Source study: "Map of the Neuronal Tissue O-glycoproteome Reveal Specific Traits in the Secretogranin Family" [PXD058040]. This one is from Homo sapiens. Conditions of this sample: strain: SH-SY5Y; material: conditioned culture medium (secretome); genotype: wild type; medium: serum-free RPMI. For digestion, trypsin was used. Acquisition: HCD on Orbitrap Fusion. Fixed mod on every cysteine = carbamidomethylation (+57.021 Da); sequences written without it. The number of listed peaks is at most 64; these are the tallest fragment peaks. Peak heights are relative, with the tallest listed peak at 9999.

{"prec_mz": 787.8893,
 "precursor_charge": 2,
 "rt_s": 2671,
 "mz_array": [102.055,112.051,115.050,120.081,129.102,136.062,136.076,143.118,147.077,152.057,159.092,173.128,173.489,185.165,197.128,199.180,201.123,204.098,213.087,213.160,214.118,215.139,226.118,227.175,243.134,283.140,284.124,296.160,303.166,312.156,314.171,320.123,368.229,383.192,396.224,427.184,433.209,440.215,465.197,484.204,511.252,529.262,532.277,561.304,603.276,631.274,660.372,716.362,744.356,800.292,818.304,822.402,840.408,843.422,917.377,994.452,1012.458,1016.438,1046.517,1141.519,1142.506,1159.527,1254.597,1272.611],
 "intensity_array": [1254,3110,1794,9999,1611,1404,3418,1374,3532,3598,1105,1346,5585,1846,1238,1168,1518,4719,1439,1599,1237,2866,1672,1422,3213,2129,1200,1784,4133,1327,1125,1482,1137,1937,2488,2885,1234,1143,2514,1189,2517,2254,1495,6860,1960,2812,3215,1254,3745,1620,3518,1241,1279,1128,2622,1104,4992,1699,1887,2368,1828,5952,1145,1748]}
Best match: ELASQPDVDGFLVGGA
Assignment confidence: secure
Other contenders: nothing close
Mods: none; Molecular formula: C69H107N17O25; Calculated mass: 1573.7624 Da; Mass error: +1.0 ppm; Protein match: Triosephosphate isomerase (TPI1, P60174); Location: 220-235; Organism: Homo sapiens; Observed mass: 1573.764 Da; Termini: one end was not made by the enzyme
Fragment annotation: immonium F at 120.081; b11 at 1159.527; b10 at 1012.458; y3 at 204.098; y4 at 303.166; y2 at 147.077; b2 at 243.134; internal-PDVD at 427.184; a2 at 215.139; internal-PDVDGF at 631.274; b5-H2O at 511.252; b11-H2O at 1141.519; b5 at 529.262; b4-H2O at 383.192; y11 at 1046.517; internal-LV-CO at 185.165; b11-NH3 at 1142.506; internal-GG at 115.050; b3-H2O at 296.160; b12 at 1272.611; internal-QP at 226.118; internal-LV at 213.160; internal-DGF at 320.123; internal-PD at 213.087; internal-PDV at 312.156; b8 at 840.408; a1 at 102.055; b8-H2O at 822.402; internal-VGG at 214.118; internal-DGFL at 433.209; internal-PDVDG at 484.204; b12-H2O at 1254.597; internal-QPDV at 440.215; b3 at 314.171; b10-H2O at 994.452